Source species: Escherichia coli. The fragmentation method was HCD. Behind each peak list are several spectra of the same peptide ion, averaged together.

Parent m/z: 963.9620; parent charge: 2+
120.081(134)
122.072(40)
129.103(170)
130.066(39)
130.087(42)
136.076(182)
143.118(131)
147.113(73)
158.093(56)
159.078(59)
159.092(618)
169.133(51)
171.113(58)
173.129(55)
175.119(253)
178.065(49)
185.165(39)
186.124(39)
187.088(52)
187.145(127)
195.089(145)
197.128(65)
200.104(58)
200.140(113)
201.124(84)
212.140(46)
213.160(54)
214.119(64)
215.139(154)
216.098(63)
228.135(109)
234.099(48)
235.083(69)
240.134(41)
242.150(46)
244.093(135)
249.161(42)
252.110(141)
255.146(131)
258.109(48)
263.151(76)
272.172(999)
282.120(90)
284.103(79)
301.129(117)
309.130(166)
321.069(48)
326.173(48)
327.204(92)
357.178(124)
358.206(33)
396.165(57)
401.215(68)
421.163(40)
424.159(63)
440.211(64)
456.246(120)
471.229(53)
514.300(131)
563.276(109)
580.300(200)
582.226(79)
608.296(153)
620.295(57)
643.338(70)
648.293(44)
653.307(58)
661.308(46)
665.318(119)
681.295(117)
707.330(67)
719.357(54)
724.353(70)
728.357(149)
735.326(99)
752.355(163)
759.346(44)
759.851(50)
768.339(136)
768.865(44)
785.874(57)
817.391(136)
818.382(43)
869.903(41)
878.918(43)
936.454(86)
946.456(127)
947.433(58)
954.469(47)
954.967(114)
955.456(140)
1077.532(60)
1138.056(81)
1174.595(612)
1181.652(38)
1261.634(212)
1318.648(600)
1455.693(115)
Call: GIWNHGSPLFM[+43.9898]EIEPR
Confidence: near certain
Mods: carboxylation on M11; Formula: C87H127N23O25S; Calculated monoisotopic mass: 1925.9094 Da; Matched intensity: 39%; Bond coverage: 11 of 15; Source protein: Nucleoside-specific channel-forming protein Tsx (tsx, P0A927); Species: Escherichia coli
Ion assignments:
| m/z | ion |
|---|---|
| 120.081 | imm. F |
| 143.118 | a2 |
| 158.093 | y1-NH3 |
| 159.092 | imm. W |
| 171.113 | b2 |
| 175.119 | y1 |
| 255.146 | y2-NH3 |
| 272.172 | y2 |
| 282.120 | internal HGS |
| 309.130 | internal NHG |
| 396.165 | internal NHGS |
| 401.215 | y3 |
| 514.300 | y4 |
| 580.300 | a5 |
| 608.296 | b5 |
| 643.338 | y5 |
| 648.293 | b6-NH3 |
| 665.318 | b6 |
| 724.353 | a7 |
| 735.326 | b7-NH3 |
| 752.355 | b7 |
| 785.874 | y13 2+ |
| 818.382 | y6 |
| 869.903 | y14-H2O 2+ |
| 878.918 | y14 2+ |
| 947.433 | y7-H2O |
| 954.967 | prec-H2O 2+ |
| 955.456 | prec-NH3 2+ |